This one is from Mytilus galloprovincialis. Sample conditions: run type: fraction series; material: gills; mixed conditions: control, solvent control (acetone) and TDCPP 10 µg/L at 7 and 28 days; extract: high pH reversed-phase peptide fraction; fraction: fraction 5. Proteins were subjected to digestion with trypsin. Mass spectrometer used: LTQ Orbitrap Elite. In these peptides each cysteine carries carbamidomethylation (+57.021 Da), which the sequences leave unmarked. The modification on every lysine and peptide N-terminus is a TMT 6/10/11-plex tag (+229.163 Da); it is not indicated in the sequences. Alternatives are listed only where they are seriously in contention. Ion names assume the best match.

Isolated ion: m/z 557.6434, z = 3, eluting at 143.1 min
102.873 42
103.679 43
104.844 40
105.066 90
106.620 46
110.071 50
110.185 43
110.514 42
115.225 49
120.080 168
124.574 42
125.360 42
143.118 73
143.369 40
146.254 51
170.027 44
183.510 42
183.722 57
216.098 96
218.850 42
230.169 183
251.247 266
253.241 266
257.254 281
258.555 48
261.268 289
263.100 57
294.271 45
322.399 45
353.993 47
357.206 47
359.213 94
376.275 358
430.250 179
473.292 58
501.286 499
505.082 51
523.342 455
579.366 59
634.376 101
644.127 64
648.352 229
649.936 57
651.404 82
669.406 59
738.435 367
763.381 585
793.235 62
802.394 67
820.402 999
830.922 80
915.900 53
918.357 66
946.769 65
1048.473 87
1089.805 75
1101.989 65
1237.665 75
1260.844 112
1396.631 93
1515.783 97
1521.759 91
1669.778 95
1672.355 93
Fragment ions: 376.275 is y1 +K, 523.342 is y2 +F, 651.404 is y3 +Q, 738.435 is y4 +S, 359.213 is b1 +E, 430.250 is b2 +A, 501.286 is b3 +A, 648.352 is b4 +F, 763.381 is b5 +D, 820.402 is b6 +G, 634.376 is y3-NH3, 802.394 is b6-H2O, 473.292 is a3, 216.098 is int SQ, 263.100 is int FD, 120.080 is immonium F, 230.169 is tag ion
Shortlist:
- EAAFDGISQFK (confident)
Chemical formula: C71[13C]8H121N15[15N]2O22; Monoisotopic mass: 1669.9081 Da; Precursor error: +0.2 ppm; Intensity explained: 55%; Backbone bonds with an ion: 10 of 10; Precursor neutral mass: 1669.908 Da; Stretches of unproven order: none